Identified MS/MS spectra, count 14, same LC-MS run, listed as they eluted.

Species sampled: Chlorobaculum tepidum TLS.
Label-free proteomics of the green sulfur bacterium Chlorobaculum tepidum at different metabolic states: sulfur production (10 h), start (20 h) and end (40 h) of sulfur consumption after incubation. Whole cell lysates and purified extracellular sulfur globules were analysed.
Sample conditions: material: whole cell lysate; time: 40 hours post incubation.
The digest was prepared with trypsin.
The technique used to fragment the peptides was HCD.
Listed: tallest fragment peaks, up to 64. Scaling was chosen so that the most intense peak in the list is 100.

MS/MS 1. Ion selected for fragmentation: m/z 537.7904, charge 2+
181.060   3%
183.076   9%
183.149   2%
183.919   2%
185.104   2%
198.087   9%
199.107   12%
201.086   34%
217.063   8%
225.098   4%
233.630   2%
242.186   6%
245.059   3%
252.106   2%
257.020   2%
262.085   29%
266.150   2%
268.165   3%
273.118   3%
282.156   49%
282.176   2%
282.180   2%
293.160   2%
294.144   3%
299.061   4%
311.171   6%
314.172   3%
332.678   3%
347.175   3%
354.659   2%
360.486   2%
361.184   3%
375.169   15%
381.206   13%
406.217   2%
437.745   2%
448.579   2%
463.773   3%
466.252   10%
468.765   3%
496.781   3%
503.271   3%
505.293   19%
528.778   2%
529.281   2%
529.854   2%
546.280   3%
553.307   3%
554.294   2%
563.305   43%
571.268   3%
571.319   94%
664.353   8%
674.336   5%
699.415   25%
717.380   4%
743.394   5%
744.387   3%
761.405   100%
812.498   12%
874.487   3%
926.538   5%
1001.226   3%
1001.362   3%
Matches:
1) EAIPTPPHGR (prob. 99%)
PTMs: none | Precursor mass error: +4.1 ppm | Protein match: NADH dehydrogenase I, 23 kDa subunit (ndhI, Q8KEB8)
Peak labels: 183.076 b2-18, 199.107 internal-PT, 201.086 b2, 282.156 y5^2+, 282.180 internal-AIP, 314.172 b3, 332.678 y6^2+, 381.206 y7^2+, 437.745 y8^2+, 466.252 y4, 528.778 parent-18^2+, 529.281 parent-18^2+ 13C, 546.280 y5-17, 563.305 y5, 664.353 y6, 743.394 y7-18, 761.405 y7, 874.487 y8

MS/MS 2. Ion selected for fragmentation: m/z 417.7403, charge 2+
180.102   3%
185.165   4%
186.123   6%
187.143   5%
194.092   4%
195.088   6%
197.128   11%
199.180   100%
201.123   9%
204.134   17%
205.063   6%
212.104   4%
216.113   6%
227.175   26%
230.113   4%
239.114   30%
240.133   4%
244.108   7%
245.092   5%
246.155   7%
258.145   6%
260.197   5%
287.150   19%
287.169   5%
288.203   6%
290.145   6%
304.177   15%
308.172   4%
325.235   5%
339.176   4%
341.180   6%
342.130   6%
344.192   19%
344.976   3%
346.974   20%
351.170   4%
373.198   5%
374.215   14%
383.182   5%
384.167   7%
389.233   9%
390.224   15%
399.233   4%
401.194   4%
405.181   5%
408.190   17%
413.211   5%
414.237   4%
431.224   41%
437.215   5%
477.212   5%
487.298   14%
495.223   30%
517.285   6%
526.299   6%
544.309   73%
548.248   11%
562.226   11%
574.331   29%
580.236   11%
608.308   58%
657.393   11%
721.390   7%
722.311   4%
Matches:
1) IIISGM(+15.99)GK (prob. 99%)
PTMs: oxidation on M6 | Precursor mass error: -2.4 ppm | Protein match: Carbohydrate isomerase, KpsF/GutQ family (CT0270, Q8KFQ2)
Peak labels: 186.123 y2-18, 199.180 a2, 204.134 y2, 227.175 b2, 240.133 internal-ISG-18, 258.145 internal-ISG, 287.169 y3-64, 344.192 y4-64, 351.170 y3, 405.181 internal-ISGM(+15.99), 408.190 y4, 431.224 y5-64, 477.212 y5-18, 495.223 y5, 544.309 y6-64, 608.308 y6, 657.393 y7-64, 721.390 y7
Probable co-eluting peptide: HTPEDVSLQAR (3+), giving 239.114 b2, 246.155 y2, 374.215 y3, 487.298 y4, 574.331 y5, 580.236 b5

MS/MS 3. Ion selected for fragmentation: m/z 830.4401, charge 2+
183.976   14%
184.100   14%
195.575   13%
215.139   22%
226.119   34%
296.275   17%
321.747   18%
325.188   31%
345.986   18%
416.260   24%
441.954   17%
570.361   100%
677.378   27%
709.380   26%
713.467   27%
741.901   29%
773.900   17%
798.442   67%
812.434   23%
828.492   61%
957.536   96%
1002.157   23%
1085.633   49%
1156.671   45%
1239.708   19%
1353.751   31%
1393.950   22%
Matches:
1) IEGGM(+15.99)AKEDAILAAVR (prob. 99%)
PTMs: oxidation on M5 | Precursor mass error: -0.3 ppm | Protein match: Glutamine synthetase (glnA, Q8KCK4)
Peak labels: 215.139 a2, 416.260 y4, 677.378 y14-64^2+, 709.380 y14^2+, 713.467 y7, 741.901 y15-64^2+, 773.900 y15^2+, 798.442 parent-64^2+, 828.492 y8, 957.536 y9, 1085.633 y10, 1156.671 y11, 1239.708 y12-64, 1353.751 y14-64

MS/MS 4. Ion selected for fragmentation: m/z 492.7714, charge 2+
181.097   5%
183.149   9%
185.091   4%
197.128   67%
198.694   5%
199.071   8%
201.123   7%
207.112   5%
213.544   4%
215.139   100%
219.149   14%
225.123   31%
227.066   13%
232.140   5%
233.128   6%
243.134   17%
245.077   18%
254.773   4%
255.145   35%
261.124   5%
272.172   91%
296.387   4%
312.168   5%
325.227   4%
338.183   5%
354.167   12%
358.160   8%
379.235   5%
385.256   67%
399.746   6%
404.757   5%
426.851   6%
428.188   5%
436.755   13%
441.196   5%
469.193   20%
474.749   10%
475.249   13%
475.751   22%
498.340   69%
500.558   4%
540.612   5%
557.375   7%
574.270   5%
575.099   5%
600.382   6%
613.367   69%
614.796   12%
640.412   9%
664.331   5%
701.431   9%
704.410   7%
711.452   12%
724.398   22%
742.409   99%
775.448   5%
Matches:
1) ELEDILPR (prob. 99%)
PTMs: none | Precursor mass error: -0.5 ppm | Protein match: ATPase AAA-type core domain-containing protein (CT0993, Q8KDQ2)
Peak labels: 215.139 a2, 225.123 b2-18, 227.066 internal-ED-18, 243.134 b2, 245.077 internal-ED, 255.145 y2-17, 272.172 y2, 354.167 b3-18, 358.160 internal-LED, 385.256 y3, 469.193 b4-18, 498.340 y4, 613.367 y5, 724.398 y6-18, 742.409 y6

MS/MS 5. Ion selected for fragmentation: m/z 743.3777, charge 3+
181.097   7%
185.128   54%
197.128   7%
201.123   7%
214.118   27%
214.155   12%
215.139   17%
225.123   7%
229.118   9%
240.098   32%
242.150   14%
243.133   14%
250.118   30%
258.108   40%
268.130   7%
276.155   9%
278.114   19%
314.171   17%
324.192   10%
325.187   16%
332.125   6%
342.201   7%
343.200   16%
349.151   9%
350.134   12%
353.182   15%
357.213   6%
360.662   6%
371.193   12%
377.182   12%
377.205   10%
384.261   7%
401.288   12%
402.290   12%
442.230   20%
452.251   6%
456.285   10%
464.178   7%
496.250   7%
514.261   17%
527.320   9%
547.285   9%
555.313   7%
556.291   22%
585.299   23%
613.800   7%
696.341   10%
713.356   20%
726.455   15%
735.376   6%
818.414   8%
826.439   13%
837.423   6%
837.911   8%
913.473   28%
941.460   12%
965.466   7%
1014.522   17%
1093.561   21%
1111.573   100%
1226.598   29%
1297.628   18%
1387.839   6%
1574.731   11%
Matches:
1) ALEQIVNYADPTSIQAHTEK (prob. 99%)
PTMs: none | Precursor mass error: -0.4 ppm | Protein match: Helicase HerA central domain-containing protein (CT1915, Q8KB74)
Peak labels: 185.128 b2, 201.123 internal-SI, 214.118 internal-VN, 214.155 internal-QI-28, 215.139 internal-LE-28, 225.123 internal-LE-18, 240.098 internal-EQ-18, 242.150 internal-QI, 243.133 internal-LE, 250.118 internal-NY-28, 258.108 internal-EQ, 276.155 y2, 278.114 internal-NY, 314.171 b3, 349.151 internal-NYA, 350.134 internal-YAD, 353.182 internal-LEQ-18, 371.193 internal-LEQ, 377.182 internal-VNY, 377.205 y3, 442.230 b4, 464.178 internal-NYAD, 496.250 y4-18, 514.261 y4, 527.320 a5, 547.285 y10-18^2+, 555.313 b5, 556.291 y10^2+, 585.299 y5, 613.800 y11^2+, 713.356 y6, 826.439 y7, 913.473 y8, 1014.522 y9, 1093.561 y10-18, 1111.573 y10, 1226.598 y11, 1297.628 y12, 1574.731 y14

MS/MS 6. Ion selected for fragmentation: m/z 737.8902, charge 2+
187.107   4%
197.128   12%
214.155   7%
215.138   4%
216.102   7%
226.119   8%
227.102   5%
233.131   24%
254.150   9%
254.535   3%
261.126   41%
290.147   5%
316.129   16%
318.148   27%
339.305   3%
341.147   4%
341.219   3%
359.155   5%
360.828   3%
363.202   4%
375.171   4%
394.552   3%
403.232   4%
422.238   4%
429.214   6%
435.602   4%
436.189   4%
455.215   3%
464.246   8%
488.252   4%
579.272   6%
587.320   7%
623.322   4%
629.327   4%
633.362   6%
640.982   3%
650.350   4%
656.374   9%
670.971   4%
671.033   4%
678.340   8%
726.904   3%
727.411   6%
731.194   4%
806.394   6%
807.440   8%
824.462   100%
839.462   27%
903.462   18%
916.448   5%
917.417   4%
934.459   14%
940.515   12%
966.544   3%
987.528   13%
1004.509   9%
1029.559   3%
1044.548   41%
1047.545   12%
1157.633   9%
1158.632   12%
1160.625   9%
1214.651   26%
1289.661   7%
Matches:
1) M(+15.99)LGLGYPAGPVIDR (prob. 99%)
PTMs: oxidation on M1 | Precursor mass error: +0.6 ppm | Protein match: tRNA N6-adenosine threonylcarbamoyltransferase (tsaD, Q8KGA4)
Peak labels: 197.128 b2-64, 226.119 internal-PAG, 233.131 a2, 254.150 b3-64, 261.126 b2, 290.147 y2, 318.148 b3, 341.219 internal-LGLG, 403.232 y3, 422.238 internal-PAGPV, 488.252 b5, 587.320 b6-64, 656.374 y6, 727.411 y7, 807.440 y8-17, 824.462 y8, 987.528 y9, 1044.548 y10, 1157.633 y11, 1158.632 y11 13C, 1214.651 y12
Probable co-eluting peptide: WELLQQVDTSTR (2+), giving 316.129 b2, 429.214 b3, 464.246 y4, 579.272 y5, 678.340 y6, 934.459 y8, 1047.545 y9, 1160.625 y10

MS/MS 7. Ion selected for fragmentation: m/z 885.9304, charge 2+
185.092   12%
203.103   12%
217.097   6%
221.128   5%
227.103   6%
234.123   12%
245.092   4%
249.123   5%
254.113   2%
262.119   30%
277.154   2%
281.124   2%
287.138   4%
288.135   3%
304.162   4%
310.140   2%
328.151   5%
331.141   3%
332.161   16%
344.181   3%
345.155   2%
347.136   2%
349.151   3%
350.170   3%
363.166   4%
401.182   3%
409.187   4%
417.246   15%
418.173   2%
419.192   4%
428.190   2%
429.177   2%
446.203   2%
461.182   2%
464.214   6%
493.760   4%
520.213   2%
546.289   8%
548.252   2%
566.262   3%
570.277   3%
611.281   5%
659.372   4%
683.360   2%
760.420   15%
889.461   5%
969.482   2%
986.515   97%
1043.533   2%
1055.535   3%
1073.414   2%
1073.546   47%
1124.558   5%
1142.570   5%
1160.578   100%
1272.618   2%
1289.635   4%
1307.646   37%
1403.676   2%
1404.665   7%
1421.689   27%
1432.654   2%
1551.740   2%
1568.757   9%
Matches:
1) TTFNFSSPETLELER (prob. 99%)
PTMs: none | Precursor mass error: -0.5 ppm | Protein match: Carboxyl-terminal protease (prc, Q8KDJ6)
Peak labels: 185.092 b2-18, 203.103 b2, 221.128 internal-TF-28, 227.103 internal-PE, 234.123 internal-FN-28, 249.123 internal-TF, 262.119 internal-FN, 287.138 y2-17, 304.162 y2, 310.140 internal-PET-18, 328.151 internal-PET, 331.141 internal-NFS-18, 332.161 b3-18, 344.181 internal-ETL, 345.155 internal-TFN-18, 349.151 internal-NFS, 350.170 b3, 363.166 internal-TFN, 409.187 internal-FNF, 417.246 y3, 419.192 internal-FSSP, 446.203 b4-18, 464.214 b4, 493.760 y8^2+, 546.289 y4, 570.277 internal-PETLE, 611.281 b5, 659.372 y5, 683.360 internal-PETLEL, 760.420 y6, 889.461 y7, 969.482 y8-17, 986.515 y8, 1055.535 y9-18, 1073.546 y9, 1142.570 y10-18, 1160.578 y10, 1289.635 y11-18, 1307.646 y11, 1403.676 y12-18, 1404.665 y12-17, 1421.689 y12, 1551.740 y13-17, 1568.757 y13

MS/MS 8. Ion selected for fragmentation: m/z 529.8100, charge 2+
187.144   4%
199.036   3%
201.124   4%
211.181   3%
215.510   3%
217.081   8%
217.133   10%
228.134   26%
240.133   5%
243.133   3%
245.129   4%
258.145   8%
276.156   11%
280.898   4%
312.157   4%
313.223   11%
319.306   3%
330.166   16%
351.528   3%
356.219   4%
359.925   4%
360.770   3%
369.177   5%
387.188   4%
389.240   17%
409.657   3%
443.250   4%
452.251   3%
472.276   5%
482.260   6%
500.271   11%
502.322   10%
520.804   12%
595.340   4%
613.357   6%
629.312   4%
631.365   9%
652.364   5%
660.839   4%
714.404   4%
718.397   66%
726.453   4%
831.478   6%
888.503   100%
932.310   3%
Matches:
1) GIGISELLEK (prob. 99%)
PTMs: none | Precursor mass error: +3.3 ppm | Protein match: Translation initiation factor IF-2 (infB, Q8KFT1)
Peak labels: 201.124 internal-IS, 217.081 internal-SE, 228.134 b3, 243.133 internal-EL, 258.145 y2-18, 276.156 y2, 312.157 internal-ISE-18, 330.166 internal-ISE, 356.219 internal-ELL, 387.188 internal-GISE, 389.240 y3, 443.250 internal-ISEL, 502.322 y4, 520.804 parent-18^2+, 613.357 y5-18, 631.365 y5, 652.364 b7-18, 718.397 y6, 831.478 y7, 888.503 y8

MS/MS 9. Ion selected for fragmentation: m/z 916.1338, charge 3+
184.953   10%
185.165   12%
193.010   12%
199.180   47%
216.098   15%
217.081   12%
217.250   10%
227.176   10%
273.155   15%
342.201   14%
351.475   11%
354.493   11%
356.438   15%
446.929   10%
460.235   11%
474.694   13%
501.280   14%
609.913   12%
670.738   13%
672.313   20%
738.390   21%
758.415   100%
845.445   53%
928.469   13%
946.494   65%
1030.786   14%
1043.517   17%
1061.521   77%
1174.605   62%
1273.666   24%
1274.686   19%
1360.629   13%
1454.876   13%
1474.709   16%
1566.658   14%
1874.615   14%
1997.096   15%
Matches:
1) LLDESQSGKWDTIVLDTSPTGNTLR (prob. 90%)
PTMs: none | Precursor mass error: -0.9 ppm | Protein match: arsenite-transporting ATPase (CT0348, Q8KFH8)
Peak labels: 199.180 a2, 216.098 internal-SQ, 217.081 internal-ES, 227.176 b2, 273.155 internal-SGK, 342.201 b3, 672.313 b12-17^2+, 758.415 y7, 845.445 y8, 946.494 y9, 1043.517 b19^2+, 1061.521 y10, 1174.605 y11, 1273.666 y12, 1360.629 b12

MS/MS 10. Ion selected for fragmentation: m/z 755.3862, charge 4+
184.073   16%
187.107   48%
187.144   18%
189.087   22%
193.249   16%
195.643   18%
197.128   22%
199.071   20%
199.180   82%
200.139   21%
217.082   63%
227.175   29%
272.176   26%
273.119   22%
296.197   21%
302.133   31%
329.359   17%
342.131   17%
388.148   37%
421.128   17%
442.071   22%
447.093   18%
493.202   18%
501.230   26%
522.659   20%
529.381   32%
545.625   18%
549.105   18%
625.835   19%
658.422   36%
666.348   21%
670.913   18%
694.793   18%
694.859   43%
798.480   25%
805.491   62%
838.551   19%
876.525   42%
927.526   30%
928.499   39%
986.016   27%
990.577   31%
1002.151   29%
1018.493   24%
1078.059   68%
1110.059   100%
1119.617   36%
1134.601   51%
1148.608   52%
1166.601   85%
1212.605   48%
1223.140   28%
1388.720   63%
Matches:
1) SVDTGNIITM(+15.99)DRTPIGPDENAFELLKR (prob. 99%)
PTMs: oxidation on M10 | Precursor mass error: +1.0 ppm | Protein match: Methionyl-tRNA formyltransferase (fmt, Q8KCG8)
Peak labels: 187.107 b2, 189.087 internal-DT-28, 199.071 internal-DT-18, 199.180 internal-II-28, 200.139 y3-17^2+, 217.082 internal-DT, 227.175 internal-II, 273.119 internal-TGN, 302.133 b3, 342.131 internal-PDE, 388.148 internal-DTGN, 529.381 y4, 658.422 y5, 666.348 y11^2+, 694.859 y12^2+, 805.491 y6, 876.525 y7, 928.499 y16^2+, 986.016 y17^2+, 990.577 y8, 1078.059 y19-64^2+, 1110.059 y19^2+, 1119.617 y9, 1134.601 y20-64^2+, 1166.601 y20^2+, 1223.140 y21^2+, 1388.720 y12

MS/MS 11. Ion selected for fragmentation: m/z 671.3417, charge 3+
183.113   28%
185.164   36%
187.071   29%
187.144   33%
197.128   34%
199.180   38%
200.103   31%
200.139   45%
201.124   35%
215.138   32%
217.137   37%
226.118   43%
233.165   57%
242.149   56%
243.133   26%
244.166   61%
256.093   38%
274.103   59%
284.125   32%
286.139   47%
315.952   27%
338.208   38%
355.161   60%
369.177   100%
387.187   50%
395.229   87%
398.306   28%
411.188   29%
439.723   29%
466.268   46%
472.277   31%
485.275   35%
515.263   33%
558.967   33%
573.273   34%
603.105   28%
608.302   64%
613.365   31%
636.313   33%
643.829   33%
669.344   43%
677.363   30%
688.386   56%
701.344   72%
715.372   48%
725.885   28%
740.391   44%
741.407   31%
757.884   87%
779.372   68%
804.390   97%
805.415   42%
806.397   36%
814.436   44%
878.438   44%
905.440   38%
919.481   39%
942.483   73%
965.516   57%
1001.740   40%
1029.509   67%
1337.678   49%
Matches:
1) QVLSGIAQYFTPEQM(+15.99)VGK (prob. 90%)
PTMs: oxidation on M15 | Precursor mass error: -2.6 ppm | Protein match: Methionine--tRNA ligase (metG, P59077)
Peak labels: 200.139 a2, 485.275 b5, 608.302 y10^2+, 740.391 y7-64, 804.390 y7, 905.440 y8, 942.483 y17^2+
Probable co-eluting peptide: IGDTIIDGSISHQLEM(+15.99)LR (3+), giving 286.139 b3, 387.187 b4, 677.363 y5, 1029.509 y8, 1337.678 b13

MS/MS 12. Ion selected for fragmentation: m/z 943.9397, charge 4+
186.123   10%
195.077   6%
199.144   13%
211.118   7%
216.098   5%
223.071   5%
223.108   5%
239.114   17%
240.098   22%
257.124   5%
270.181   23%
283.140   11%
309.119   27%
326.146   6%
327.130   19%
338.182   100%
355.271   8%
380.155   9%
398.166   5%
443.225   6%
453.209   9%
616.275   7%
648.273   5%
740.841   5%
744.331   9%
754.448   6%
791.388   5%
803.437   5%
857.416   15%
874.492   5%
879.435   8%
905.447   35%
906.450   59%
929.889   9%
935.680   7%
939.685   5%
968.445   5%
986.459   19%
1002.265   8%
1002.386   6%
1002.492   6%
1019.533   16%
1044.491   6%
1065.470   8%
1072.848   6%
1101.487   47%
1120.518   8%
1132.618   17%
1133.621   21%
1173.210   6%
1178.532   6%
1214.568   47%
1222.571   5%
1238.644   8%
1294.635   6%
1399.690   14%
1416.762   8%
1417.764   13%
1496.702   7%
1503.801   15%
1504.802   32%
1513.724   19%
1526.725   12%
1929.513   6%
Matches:
1) QQSAGSYSEMTQYREEIASLNGKIDELQYDYR (prob. 90%)
PTMs: none | Precursor mass error: -0.7 ppm | Protein match: Outer membrane lipoprotein BamD-like domain-containing protein (CT0640, Q8KEP6)
Peak labels: 186.123 internal-GK, 216.098 internal-QS, 239.114 b2-18, 240.098 b2-17, 257.124 b2, 326.146 b3-18, 327.130 b3-17, 338.182 y2, 398.166 b4-17, 453.209 y3, 616.275 y4, 744.331 y5, 857.416 y6, 929.889 b16-17^2+, 939.685 parent-17^4+, 968.445 y7-18, 986.459 y7, 1101.487 y8, 1178.532 b21-18^2+, 1214.568 y9, 1399.690 y11, 1496.702 y12-17, 1513.724 y12

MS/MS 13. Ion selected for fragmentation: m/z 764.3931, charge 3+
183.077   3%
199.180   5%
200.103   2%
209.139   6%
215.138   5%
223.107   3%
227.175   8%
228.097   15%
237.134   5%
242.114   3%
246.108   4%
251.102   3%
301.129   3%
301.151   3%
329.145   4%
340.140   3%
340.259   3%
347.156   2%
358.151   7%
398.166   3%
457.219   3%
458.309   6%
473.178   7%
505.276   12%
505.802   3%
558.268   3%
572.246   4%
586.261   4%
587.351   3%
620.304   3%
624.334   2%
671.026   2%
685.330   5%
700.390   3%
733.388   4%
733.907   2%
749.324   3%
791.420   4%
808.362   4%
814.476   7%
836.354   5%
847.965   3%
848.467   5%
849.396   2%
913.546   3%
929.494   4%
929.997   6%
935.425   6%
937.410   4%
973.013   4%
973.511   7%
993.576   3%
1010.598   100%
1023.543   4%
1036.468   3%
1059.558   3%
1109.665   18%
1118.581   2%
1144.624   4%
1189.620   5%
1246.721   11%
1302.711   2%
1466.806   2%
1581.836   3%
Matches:
1) SSATSYLDGYHVPVNLEALVR (prob. 99%)
PTMs: none | Precursor mass error: -0.8 ppm | Protein match: Carboxyl-terminal protease (ctpA-1, Q8KD83)
Peak labels: 209.139 internal-HV-28, 223.107 internal-SY-28, 228.097 b3-18, 237.134 internal-HV, 246.108 b3, 251.102 internal-SY, 301.129 internal-YH, 329.145 b4-18, 347.156 b4, 358.151 internal-GYH, 457.219 internal-GYHV, 458.309 y4, 473.178 internal-DGYH, 505.802 y9^2+, 587.351 y5, 624.334 internal-PVNLEA, 733.907 y13^2+, 791.420 y14^2+, 814.476 y7, 847.965 y15^2+, 848.467 y15^2+ 13C, 913.546 y8, 929.494 y16^2+, 929.997 y16^2+ 13C, 973.013 y17^2+, 973.511 y17^2+ 13C, 993.576 y9-17, 1010.598 y9, 1023.543 y18^2+, 1109.665 y10, 1246.721 y11, 1466.806 y13, 1581.836 y14

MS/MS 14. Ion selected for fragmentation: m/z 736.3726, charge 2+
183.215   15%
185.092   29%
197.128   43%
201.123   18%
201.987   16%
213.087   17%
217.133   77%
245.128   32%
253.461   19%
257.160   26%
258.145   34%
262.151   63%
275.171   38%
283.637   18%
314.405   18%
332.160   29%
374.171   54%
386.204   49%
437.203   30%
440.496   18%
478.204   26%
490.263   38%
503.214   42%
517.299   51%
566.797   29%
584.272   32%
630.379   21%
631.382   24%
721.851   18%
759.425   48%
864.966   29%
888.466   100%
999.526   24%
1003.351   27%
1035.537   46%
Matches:
1) (-17.03)-QIDPFEEILEQK (prob. 99%)
PTMs: cyclisation to pyroglutamate on the N-terminus | Precursor mass error: +4.4 ppm | Protein match: Pyruvate, phosphate dikinase (ppd, Q8KBV0)
Peak labels: 185.092 internal-DP-28, 197.128 a2, 213.087 internal-DP, 217.133 internal-PF-28, 245.128 internal-PF, 257.160 y2-18, 258.145 y2-17, 275.171 y2, 374.171 internal-PFE, 386.204 y3-18, 437.203 b4, 503.214 internal-PFEE, 517.299 y4, 566.797 y9^2+, 584.272 b5, 630.379 y5, 759.425 y6, 888.466 y7, 1035.537 y8